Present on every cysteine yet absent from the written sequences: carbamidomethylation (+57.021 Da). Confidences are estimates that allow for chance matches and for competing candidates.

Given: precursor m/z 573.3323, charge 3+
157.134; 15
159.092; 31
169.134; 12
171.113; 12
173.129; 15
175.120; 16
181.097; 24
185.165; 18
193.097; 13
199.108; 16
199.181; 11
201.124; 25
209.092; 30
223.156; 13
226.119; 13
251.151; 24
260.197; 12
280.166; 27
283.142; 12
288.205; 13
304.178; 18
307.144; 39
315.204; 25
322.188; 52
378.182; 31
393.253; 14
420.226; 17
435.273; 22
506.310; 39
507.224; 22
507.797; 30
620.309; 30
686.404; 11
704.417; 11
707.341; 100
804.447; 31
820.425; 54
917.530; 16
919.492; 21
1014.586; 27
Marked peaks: 260.197 -> y(2) +LK, 804.447 -> y(7), 917.530 -> y(8) +L, 1014.586 -> y(9) +P, 507.797 -> y(9) 2+, 322.188 -> b(3) +ALH, 435.273 -> b(4) +L, 506.310 -> b(5) +A, 704.417 -> b(7) +PT, 304.178 -> b(3)-H2O, 686.404 -> b(7)-H2O, 157.134 -> a(2)
Best match: ALHLAPTPLDKEATLK
Certainty: fairly confident
Formula: C78H132N20O23; Mass error: -1.4 ppm; Explained intensity: 30%; Backbone bonds with an ion: 7 of 15; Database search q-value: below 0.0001; Order not shown by the fragments: A1-H3, P6-T7, D10-T14, L15-K16

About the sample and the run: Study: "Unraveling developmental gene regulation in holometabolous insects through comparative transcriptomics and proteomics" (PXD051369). The sample derives from Bombyx mori. The sample: material: whole animal; time: pupa, day 3 post-pupation; stage: pupa. enzyme=trypsin. Mass spectrometer: Orbitrap Exploris 480. Fragmentation method: HCD.